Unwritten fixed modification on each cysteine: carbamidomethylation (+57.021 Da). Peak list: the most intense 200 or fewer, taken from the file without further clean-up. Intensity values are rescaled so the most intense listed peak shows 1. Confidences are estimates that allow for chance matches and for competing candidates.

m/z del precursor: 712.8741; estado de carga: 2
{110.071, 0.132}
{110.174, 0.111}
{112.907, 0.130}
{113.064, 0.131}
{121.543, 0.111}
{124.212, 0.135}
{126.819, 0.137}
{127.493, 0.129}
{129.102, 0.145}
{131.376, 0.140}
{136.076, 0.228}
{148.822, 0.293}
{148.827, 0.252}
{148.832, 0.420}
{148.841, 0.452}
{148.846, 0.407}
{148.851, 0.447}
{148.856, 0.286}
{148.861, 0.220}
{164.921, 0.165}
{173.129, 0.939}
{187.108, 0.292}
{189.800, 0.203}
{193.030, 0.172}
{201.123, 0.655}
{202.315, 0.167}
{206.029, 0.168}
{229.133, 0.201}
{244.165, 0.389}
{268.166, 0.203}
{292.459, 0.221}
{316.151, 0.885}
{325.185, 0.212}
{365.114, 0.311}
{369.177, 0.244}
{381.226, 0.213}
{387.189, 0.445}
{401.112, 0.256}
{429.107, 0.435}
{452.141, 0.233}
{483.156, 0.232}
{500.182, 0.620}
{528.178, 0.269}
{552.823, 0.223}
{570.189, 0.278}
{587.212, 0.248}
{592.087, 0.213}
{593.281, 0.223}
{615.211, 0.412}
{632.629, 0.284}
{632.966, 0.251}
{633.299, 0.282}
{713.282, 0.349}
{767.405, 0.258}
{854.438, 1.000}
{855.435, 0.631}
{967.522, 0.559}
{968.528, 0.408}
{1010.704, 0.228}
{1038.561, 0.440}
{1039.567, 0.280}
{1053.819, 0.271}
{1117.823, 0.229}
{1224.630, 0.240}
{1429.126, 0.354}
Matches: {"SLN(+0.98)AALSLDASHPK": 0.99}
Modified residues: deamidation on N3 | Molecular formula: C61H101N17O22 | Monoisotopic mass: 1423.7307 Da | Precursor mass error: +2.1 ppm | Backbone bonds with an ion: 8 of 13 | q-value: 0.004 | Observed mass: 1423.734 Da
Matched peaks:
110.071: immonium H
129.102: y1-H2O
173.129: a2
201.123: b2
244.165: y2
316.151: b3
369.177: b4-H2O
381.226: y3
387.189: b4
767.405: y7
854.438: y8
855.435: y8 13C
967.522: y9
968.528: y9 13C
1038.561: y10
1039.567: y10 13C
1224.630: y12

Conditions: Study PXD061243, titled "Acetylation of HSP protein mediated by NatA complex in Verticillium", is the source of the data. The sample is from Verticillium dahliae. Mycelia ground in liquid nitrogen, lysed, GFP- or Flag-bead immunoprecipitation, glycine pH 2.8 elution, FASP digestion; 75-min DDA LC-MS/MS on an Orbitrap (Q Exactive HF-X). Sample details: strain: Vd592; material: mycelium. The proteins underwent trypsin digestion. Tandem mass spectra were obtained by HCD.